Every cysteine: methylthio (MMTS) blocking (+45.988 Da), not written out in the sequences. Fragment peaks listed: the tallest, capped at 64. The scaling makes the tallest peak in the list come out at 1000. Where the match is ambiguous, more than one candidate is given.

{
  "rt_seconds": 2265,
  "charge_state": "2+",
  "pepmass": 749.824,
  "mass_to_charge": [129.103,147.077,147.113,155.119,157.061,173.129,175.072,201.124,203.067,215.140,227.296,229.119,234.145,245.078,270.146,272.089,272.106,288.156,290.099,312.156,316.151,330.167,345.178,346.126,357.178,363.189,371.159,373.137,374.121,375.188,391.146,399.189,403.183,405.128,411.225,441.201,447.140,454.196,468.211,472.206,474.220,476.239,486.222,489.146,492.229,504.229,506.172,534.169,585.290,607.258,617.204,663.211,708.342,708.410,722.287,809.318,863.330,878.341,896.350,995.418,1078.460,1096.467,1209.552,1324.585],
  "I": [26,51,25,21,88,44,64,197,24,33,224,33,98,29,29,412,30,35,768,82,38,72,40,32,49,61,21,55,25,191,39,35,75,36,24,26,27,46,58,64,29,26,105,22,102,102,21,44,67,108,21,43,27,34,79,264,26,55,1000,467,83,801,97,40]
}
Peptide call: SSDITVSSDDEESK, very high
PTMs: none | Formula: C58H95N15O31 | Matched intensity: 87% | Bonds covered: 12 of 13 | Neutral mass: 1497.633 Da | Order not shown by the fragments: none
Fragment annotation: {"y1-H2O": 129.103, "a2": 147.077, "y1": 147.113, "b2-H2O": 157.061, "int(TV-CO)": 173.129, "b2": 175.072, "int(TV)": 201.124, "int(SD)": 203.067, "int(IT)": 215.140, "int(DI)": 229.119, "y2": 234.145, "int(DE)": 245.078, "int(TVS-H2O)": 270.146, "b3-H2O": 272.089, "int(TVS)": 288.156, "b3": 290.099, "int(DIT-H2O)": 312.156, "int(SDI)": 316.151, "int(DIT)": 330.167, "y3-H2O": 345.178, "int(EES)": 346.126, "y3": 363.189, "int(DEE)": 374.121, "a4": 375.188, "b4": 403.183, "int(SSDD)": 405.128, "int(SDDE)": 447.140, "y4-H2O": 474.220, "a5": 476.239, "b5-H2O": 486.222, "int(DDEE)": 489.146, "y4": 492.229, "b5": 504.229, "b6-H2O": 585.290, "y5": 607.258, "y6": 722.287, "y7": 809.318, "y8-H2O": 878.341, "y8": 896.350, "y9": 995.418, "y10-H2O": 1078.460, "y10": 1096.467, "y11": 1209.552, "y12": 1324.585}

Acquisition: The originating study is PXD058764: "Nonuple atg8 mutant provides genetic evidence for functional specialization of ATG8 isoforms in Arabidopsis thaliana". Sampled organism(s): Arabidopsis thaliana. Sample conditions: strain: Col-0; material: seedlings, 7-day-old; extract: streptavidin pull-down of biotinylated proteins, on-bead trypsin digest. Protease: trypsin. Tandem mass spectra were obtained on Orbitrap Exploris 480 by means of HCD fragmentation.